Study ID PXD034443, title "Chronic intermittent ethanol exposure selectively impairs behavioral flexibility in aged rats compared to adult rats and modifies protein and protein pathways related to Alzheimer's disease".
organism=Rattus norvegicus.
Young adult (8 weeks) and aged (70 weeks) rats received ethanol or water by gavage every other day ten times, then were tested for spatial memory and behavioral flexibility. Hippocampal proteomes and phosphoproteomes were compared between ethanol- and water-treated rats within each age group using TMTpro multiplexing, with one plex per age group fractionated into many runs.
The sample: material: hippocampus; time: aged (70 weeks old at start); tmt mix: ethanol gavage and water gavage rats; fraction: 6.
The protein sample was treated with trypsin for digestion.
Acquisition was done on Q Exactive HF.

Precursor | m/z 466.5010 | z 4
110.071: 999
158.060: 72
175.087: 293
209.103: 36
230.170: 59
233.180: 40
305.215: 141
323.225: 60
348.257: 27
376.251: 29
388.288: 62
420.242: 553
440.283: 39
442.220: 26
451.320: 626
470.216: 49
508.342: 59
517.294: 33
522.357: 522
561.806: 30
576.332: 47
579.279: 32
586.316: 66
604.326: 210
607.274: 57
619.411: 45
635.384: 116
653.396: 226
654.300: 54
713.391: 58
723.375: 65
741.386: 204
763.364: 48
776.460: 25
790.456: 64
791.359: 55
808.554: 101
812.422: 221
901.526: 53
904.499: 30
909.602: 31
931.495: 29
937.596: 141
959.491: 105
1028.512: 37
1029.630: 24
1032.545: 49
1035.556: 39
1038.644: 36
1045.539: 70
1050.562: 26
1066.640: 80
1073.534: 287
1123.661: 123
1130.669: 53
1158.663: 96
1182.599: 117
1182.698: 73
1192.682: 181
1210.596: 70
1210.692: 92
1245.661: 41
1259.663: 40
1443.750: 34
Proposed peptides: {"(tmtpro)-DPSHAFNHMAK(tmtpro)": "confident"}
PTMs: a TMTpro tag on the N-terminus and a TMTpro tag on K11
Theoretical neutral mass: 1861.9754 Da
Share of listed intensity explained: 69%
Neutral mass: 1861.975 Da
Order not shown by the fragments: none
Peak assignments:
451.320	y1
522.357	y2
653.396	y3
790.456	y4
904.499	y5
561.806	y7++
1259.663	y8
1443.750	y10
420.242	b1
517.294	b2
604.326	b3
741.386	b4
812.422	b5
959.491	b6
1073.534	b7
1210.596	b8
635.384	y3-H2O
586.316	b3-H2O
723.375	b4-H2O
576.332	a3
713.391	a4
931.495	a6
1045.539	a7
1182.599	a8
209.103	internal-HA
470.216	internal-HAFN
654.300	internal-PSHAFN
110.071	imm H
305.215	cleaved tag